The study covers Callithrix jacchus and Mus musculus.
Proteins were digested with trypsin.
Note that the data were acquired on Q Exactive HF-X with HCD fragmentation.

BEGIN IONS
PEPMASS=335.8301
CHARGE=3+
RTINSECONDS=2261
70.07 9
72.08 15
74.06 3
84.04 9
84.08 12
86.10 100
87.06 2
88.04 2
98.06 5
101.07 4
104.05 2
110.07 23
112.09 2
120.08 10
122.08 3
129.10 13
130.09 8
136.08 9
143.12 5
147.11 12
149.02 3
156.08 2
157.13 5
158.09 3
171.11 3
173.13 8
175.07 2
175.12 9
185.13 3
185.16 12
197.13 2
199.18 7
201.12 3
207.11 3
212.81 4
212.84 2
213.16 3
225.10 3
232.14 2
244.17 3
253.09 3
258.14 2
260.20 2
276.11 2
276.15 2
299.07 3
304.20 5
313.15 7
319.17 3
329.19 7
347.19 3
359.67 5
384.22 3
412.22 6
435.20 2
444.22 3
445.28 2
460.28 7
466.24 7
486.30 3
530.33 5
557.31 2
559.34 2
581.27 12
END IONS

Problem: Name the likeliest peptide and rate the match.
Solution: LSSHDFSGR (secure)

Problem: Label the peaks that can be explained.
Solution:
immonium L/I: 86.10
immonium H: 110.07
y5: 581.27
immonium F: 120.08
y1: 175.12
a2: 173.13
y4: 466.24
y6^2: 359.67
b2: 201.12
y1-NH3: 158.09
y3: 319.17
internal SH: 225.10
internal HD: 253.09
y2: 232.14
immonium D: 88.04
immonium R-NH3: 112.09
internal SS: 175.07

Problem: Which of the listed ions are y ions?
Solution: y1, y2, y3, y4, y5 and y6.

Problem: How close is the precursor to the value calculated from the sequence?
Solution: We calculate m/z 335.8298, so the error is +0.9 ppm.